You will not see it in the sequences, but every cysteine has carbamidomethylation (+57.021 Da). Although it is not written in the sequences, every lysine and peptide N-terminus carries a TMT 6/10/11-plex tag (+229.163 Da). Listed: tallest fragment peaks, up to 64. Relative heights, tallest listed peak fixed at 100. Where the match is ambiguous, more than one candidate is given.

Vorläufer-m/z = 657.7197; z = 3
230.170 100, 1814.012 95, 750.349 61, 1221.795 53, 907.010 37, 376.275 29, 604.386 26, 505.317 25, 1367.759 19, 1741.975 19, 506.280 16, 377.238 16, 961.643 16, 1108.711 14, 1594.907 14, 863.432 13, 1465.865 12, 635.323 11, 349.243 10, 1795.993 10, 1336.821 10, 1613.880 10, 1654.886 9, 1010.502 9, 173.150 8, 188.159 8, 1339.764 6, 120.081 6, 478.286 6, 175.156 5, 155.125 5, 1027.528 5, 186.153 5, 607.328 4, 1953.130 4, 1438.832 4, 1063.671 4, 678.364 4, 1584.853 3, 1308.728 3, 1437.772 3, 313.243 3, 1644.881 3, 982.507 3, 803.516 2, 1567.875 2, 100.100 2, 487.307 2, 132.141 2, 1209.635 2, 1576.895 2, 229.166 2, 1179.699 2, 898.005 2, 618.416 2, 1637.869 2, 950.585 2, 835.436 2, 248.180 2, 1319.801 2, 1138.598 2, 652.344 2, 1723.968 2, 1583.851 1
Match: FEEDLFKVEK (very high, 99%)
Modifications: only the fixed ones | Share of listed intensity explained: 64% | Bond coverage: 9 of 9 | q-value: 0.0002 | Organism: Staphylococcus aureus | Neutral mass: 1970.137 Da | Order not fixed by the main ion series: none
Peak labels:
230.170 100 tag ion, 1814.012 95 unassigned, 750.349 61 b4, 1221.795 53 y6, 907.010 37 unassigned, 376.275 29 y1, 604.386 26 y3, 505.317 25 y2, 1367.759 19 b7, 1741.975 19 unassigned, 506.280 16 b2, 377.238 16 b1, 961.643 16 y4, 1108.711 14 y5, 1594.907 14 y9, 863.432 13 b5, 1465.865 12 y8, 635.323 11 b3, 349.243 10 a1, 1795.993 10 unassigned, 1336.821 10 y7, 1613.880 10 unassigned, 1654.886 9 unassigned, 1010.502 9 b6, 173.150 8 unassigned, 188.159 8 unassigned, 1339.764 6 a7, 120.081 6 immonium F, 478.286 6 a2, 175.156 5 unassigned, 155.125 5 unassigned, 1027.528 5 unassigned, 186.153 5 unassigned, 607.328 4 a3, 1953.130 4 unassigned, 1438.832 4 unassigned, 1063.671 4 unassigned, 678.364 4 unassigned, 1584.853 3 unassigned, 1308.728 3 unassigned, 1437.772 3 unassigned, 313.243 3 unassigned, 1644.881 3 unassigned, 982.507 3 a6, 803.516 2 unassigned, 1567.875 2 unassigned, 100.100 2 unassigned, 487.307 2 y2-H2O, 132.141 2 unassigned, 1209.635 2 unassigned, 1576.895 2 y9-H2O, 229.166 2 unassigned, 1179.699 2 unassigned, 898.005 2 unassigned, 618.416 2 int(LFK), 1637.869 2 unassigned, 950.585 2 unassigned, 835.436 2 a5, 248.180 2 unassigned, 1319.801 2 y7-NH3, 1138.598 2 unassigned, 652.344 2 unassigned, 1723.968 2 unassigned, 1583.851 1 unassigned

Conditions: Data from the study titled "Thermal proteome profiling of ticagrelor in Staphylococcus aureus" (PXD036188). Source species: Staphylococcus aureus. Experimental condition: tmt mix: ticagrelor doses and temperatures (2D thermal proteome profiling). Digested with trypsin. For these measurements the instrument was Q Exactive.